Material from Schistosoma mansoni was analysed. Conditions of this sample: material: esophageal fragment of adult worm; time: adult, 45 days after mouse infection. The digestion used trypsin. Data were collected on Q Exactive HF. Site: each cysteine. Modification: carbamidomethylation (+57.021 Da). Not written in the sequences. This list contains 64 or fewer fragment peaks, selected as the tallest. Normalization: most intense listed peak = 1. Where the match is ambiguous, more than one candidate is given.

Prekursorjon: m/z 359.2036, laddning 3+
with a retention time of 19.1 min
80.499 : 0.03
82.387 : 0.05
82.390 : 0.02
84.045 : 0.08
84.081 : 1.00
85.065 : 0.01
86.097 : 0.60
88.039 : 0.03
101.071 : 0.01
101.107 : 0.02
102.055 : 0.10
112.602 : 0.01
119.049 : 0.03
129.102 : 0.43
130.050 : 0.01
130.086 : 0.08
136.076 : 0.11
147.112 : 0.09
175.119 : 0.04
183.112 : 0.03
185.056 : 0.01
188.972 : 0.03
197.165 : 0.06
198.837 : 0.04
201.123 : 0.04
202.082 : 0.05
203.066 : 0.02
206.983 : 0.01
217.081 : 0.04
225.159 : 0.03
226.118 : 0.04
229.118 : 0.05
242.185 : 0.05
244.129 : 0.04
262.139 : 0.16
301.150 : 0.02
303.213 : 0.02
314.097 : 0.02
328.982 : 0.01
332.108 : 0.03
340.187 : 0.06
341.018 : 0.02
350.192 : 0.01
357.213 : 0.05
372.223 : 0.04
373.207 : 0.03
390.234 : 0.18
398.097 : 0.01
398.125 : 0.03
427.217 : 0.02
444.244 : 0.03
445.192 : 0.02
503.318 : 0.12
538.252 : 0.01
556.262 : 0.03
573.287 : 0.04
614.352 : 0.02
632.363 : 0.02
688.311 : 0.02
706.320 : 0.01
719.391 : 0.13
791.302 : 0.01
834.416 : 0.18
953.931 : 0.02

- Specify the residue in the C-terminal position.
  Lysine [K].

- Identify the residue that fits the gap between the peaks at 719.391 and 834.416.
  Spacing 115.025 -> aspartate (D), residue mass 115.027.

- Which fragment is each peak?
  imm E-H2O at 84.045, imm K-NH3 at 84.081, imm L/I at 86.097, imm D at 88.039, a1 at 101.107, imm E at 102.055, y1-H2O at 129.102, y1-NH3 at 130.086, y1 at 147.112, int. DS-H2O at 185.056, int. LD-CO at 201.123, int. DS at 203.066, int. SE at 217.081, b2-NH3 at 225.159, int. LD at 229.118, b2 at 242.185, y2-H2O at 244.129, y2 at 262.139, int. DSE-H2O at 314.097, int. DSE at 332.108, b3-NH3 at 340.187, b3 at 357.213, y3-H2O at 372.223, y3-NH3 at 373.207, y3 at 390.234, b4-NH3 at 427.217, b4 at 444.244, int. LDSE at 445.192, y4 at 503.318, b5-NH3 at 556.262, b5 at 573.287, y5-H2O at 614.352, y5 at 632.363, y6 at 719.391, y7 at 834.416

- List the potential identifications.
  KLDSEIKDK 0.99